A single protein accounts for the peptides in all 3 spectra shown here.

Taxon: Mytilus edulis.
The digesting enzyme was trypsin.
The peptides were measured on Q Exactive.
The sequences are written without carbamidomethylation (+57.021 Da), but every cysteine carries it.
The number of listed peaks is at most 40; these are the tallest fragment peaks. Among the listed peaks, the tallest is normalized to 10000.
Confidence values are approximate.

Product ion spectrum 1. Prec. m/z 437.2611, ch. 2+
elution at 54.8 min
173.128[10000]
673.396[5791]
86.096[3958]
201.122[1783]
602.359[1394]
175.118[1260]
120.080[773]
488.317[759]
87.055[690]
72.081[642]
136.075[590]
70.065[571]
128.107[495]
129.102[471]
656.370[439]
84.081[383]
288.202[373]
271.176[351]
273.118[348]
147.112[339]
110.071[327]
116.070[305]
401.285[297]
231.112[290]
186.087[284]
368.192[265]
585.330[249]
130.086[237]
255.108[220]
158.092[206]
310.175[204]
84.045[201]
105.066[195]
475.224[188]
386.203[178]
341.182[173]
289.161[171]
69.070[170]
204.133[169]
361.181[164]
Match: SIANSLIR - 0.99
Explained peaks:
- 175.12: y(1)
- 288.20: y(2)
- 401.29: y(3)
- 488.32: y(4)
- 602.36: y(5)
- 673.40: y(6)
- 201.12: b(2)
- 386.20: b(4)
- 158.09: y(1)-NH3
- 271.18: y(2)-NH3
- 585.33: y(5)-NH3
- 656.37: y(6)-NH3
- 368.19: b(4)-H2O
- 173.13: a(2)
- 186.09: int(AN)
- 255.11: int(ANS-H2O)
- 273.12: int(ANS)
- 86.10: imm. L/I
- 87.06: imm. N

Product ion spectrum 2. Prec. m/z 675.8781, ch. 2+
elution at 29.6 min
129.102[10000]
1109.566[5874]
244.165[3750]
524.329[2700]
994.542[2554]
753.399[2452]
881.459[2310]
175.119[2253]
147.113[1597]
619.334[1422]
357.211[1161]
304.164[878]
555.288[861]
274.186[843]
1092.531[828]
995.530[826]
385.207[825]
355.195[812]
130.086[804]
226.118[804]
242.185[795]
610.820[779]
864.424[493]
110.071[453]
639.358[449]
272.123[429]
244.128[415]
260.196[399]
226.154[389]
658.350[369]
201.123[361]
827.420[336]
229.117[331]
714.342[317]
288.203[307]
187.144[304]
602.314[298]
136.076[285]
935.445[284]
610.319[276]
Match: IKDLQNDHIVR - 0.99
Explained peaks:
- 175.12: y(1)
- 274.19: y(2)
- 524.33: y(4)
- 639.36: y(5)
- 753.40: y(6)
- 881.46: y(7)
- 994.54: y(8)
- 1109.57: y(9)
- 555.29: y(9)^2
- 619.33: y(10)^2
- 242.19: b(2)
- 357.21: b(3)
- 827.42: b(7)
- 864.42: y(7)-NH3
- 1092.53: y(9)-NH3
- 610.82: y(10)-NH3^2
- 201.12: int(DL-CO)
- 229.12: int(DL)
- 244.13: int(KD)
- 110.07: imm. H

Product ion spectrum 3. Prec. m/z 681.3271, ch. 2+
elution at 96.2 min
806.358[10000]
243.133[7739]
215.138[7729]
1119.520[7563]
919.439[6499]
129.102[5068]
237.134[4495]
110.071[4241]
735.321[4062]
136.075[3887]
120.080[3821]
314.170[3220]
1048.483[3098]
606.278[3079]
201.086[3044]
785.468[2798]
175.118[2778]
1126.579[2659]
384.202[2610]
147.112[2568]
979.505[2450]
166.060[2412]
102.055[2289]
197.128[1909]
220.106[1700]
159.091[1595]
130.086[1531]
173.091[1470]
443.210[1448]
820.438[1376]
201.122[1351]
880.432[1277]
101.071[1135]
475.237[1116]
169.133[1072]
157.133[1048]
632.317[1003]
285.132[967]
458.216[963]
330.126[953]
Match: LEAELAEMNWR - 0.99
Explained peaks:
- 175.12: y(1)
- 475.24: y(3)
- 606.28: y(4)
- 735.32: y(5)
- 806.36: y(6)
- 919.44: y(7)
- 1048.48: y(8)
- 1119.52: y(9)
- 243.13: b(2)
- 314.17: b(3)
- 443.21: b(4)
- 458.22: y(3)-NH3
- 215.14: a(2)
- 173.09: int(EA-CO)
- 201.09: int(EA)
- 330.13: int(EAE)
- 102.06: imm. E
- 159.09: imm. W

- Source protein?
  Guanylate cyclase (MEDL_48996, A0A8S3TZ56).

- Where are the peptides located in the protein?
  LEAELAEMNWR (484-494), IKDLQNDHIVR (582-592), SIANSLIR (856-863).

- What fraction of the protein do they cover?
  3%, that is 30 of 1066 residues.